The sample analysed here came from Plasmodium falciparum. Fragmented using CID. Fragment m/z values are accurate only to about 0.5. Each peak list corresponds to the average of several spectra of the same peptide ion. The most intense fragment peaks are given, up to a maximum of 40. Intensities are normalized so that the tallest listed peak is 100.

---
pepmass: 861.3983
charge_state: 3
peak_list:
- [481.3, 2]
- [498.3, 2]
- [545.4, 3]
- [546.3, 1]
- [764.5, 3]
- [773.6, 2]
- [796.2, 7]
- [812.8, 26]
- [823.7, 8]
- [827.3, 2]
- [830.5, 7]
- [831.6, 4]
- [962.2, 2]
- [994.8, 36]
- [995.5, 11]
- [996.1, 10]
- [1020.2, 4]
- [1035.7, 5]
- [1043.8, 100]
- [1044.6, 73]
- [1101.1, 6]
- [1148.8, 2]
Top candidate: GLVNIPC[+57.0215]TDEEKS[+79.9663]TQGLDGLAER [0.45]; alternatively GLVNIPC[+57.0215]T[+79.9663]DEEKSTQGLDGLAER [0.30]; alternatively GLVNIPC[+57.0215]TDEEKST[+79.9663]QGLDGLAER [0.15]
Protein match: Fructose-bisphosphate aldolase (FBPA, Q7KQL9)
Position in protein: 117-139
Taxon: Plasmodium falciparum
Peak annotations (first sequence): 545.4 -> y(5), 546.3 -> y(5) isotope, 812.8 -> b(14)^2, 830.5 -> y(8), 831.6 -> y(8) isotope, 962.2 -> b(17)^2, 994.8 -> y(18)-H3PO4^2 or y(17)^2, 1043.8 -> y(18)^2